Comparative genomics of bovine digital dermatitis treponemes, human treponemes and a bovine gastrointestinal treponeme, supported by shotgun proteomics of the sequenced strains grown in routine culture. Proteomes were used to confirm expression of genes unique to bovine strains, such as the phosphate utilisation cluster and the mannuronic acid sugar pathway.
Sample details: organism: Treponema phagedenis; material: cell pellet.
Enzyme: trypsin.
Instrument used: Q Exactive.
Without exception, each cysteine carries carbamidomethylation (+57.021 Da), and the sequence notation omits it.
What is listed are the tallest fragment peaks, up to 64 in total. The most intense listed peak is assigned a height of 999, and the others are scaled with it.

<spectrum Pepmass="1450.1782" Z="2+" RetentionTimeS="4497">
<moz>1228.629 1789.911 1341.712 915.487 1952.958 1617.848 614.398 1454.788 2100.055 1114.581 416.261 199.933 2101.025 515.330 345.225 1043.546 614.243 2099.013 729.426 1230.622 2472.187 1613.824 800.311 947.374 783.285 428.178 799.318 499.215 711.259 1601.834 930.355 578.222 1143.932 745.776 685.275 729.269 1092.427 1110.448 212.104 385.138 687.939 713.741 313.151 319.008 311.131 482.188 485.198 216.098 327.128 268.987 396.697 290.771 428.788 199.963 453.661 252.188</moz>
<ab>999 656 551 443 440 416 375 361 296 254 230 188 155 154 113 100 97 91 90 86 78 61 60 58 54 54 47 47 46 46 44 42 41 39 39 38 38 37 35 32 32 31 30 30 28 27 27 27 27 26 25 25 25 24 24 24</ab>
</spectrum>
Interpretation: DPNTGEN(+0.98)AFYGDYLINAQGEDVVAGIR
Confidence in the match: 99%
Alternatives: none found
PTMs: deamidation on N7 | Elemental formula: C126H187N33O46 | Monoisotopic mass: 2898.3308 Da | Precursor error: +3.8 ppm | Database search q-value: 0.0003 | Protein: Pyruvate, phosphate dikinase (ppdK, A0A0B7GVS2) | Residues: 275-301 | Precursor neutral mass: 2898.342 Da
Ions assigned: 212.104 int PN; 216.098 int NT; 313.151 int PNT; 327.128 b3; 345.225 y3; 416.261 y4; 428.178 b4; 485.198 b5; 499.215 int PNTGE; 515.330 y5; 614.243 b6; 614.398 y6; 711.259 b7-H2O; 729.269 b7; 729.426 y7; 783.285 b8-NH3; 800.311 b8; 915.487 y9; 930.355 b9-NH3; 947.374 b9; 1043.546 y10; 1092.427 b10-H2O; 1110.448 b10; 1114.581 y11; 1228.629 y12; 1341.712 y13; 1454.788 y14; 1617.848 y15; 1789.911 y17; 1952.958 y18; 2100.055 y19; 2472.187 y23